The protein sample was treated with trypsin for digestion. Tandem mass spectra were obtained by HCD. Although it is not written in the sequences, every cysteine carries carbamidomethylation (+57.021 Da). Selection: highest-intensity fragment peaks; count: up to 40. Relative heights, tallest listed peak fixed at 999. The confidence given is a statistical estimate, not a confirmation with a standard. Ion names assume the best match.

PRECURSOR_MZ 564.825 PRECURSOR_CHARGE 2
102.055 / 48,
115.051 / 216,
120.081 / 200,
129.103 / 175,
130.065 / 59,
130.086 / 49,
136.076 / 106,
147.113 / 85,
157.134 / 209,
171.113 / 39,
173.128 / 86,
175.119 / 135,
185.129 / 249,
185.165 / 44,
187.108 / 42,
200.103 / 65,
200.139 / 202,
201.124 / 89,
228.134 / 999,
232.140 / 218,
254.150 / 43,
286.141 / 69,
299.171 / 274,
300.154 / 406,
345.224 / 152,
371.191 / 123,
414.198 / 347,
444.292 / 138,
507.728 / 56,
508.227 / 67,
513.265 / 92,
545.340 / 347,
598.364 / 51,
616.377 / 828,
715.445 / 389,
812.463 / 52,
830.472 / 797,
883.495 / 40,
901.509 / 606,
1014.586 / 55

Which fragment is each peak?
b2 (228.13); y6 (616.38); y8 (830.47); y9 (901.51); internal LAD (300.15); y7 (715.45); b4 (414.20); y5 (545.34); b3 (299.17); internal LA (185.13); y2 (232.14); b1 (115.05); internal LA-CO (157.13); a2 (200.14); y3 (345.22); y4 (444.29); y1 (175.12); b5 (513.27); internal TV (201.12); internal TV-CO (173.13); internal ADV (286.14); y10 (1014.59); y8-H2O (812.46); y6-H2O (598.36); y9-H2O (883.50); internal VA (171.11)

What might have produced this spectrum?
(carb)-ALADVATVLGR
Confidence in the match: very strong, 99%